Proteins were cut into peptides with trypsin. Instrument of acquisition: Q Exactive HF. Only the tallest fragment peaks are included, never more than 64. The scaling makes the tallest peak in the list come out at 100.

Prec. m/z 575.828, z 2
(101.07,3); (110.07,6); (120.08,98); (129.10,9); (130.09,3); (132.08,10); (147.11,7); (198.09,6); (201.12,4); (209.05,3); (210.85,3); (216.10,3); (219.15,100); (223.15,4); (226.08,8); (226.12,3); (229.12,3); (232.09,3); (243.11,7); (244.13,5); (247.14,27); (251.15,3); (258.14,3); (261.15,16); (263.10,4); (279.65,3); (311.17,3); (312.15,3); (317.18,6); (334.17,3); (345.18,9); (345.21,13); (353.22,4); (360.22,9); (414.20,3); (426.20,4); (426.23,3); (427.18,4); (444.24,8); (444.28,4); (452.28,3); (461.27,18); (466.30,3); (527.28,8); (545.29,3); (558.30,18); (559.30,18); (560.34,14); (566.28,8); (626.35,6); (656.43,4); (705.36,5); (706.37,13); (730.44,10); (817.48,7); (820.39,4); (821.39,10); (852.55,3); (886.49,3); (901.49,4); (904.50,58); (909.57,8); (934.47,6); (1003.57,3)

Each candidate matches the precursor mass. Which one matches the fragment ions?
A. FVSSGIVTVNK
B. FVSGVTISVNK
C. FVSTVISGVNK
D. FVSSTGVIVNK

FVSSGIVTVNK, candidate A. Matching the b and y ions to the spectrum gives 11 for A, 9 for B, 8 for C and 9 for D.

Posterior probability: 0.99
Peak identities: 120.08 -> imm(F) | 129.10 -> y1-H2O | 130.09 -> y1-NH3 | 147.11 -> y1 | 201.12 -> int. VT | 219.15 -> a2 | 232.09 -> int. SSG | 244.13 -> y2-NH3 | 247.14 -> b2 | 258.14 -> int. SGI | 261.15 -> y2 | 334.17 -> b3 | 345.18 -> int. SSGI | 360.22 -> y3 | 444.24 -> y4-NH3 | 461.27 -> y4 | 560.34 -> y5 | 730.44 -> y7 | 817.48 -> y8 | 886.49 -> y9-H2O | 904.50 -> y9 | 1003.57 -> y10